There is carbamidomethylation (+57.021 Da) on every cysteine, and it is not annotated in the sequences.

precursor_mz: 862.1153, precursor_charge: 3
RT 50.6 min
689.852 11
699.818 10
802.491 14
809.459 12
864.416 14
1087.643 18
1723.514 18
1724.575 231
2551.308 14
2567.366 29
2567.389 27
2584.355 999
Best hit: ASDHVNTDKPWFVVDATDKILGR
Match confidence: 0.60
Observed mass: 2583.324 Da
Annotation:
| m/z | ion |
|---|---|
| 802.491 | y7 |
| 699.818 | b12++ |

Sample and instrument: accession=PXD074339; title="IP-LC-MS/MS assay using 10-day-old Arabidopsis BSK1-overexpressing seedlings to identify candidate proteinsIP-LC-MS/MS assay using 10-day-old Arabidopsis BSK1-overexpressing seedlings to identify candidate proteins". The biological material was derived from Arabidopsis thaliana. Sample conditions: material: seedlings; time: 10 days; extract: anti-GFP immunoprecipitation. The enzyme used for digestion was trypsin. Instrument used: timsTOF Pro. Fragmentation used: CID.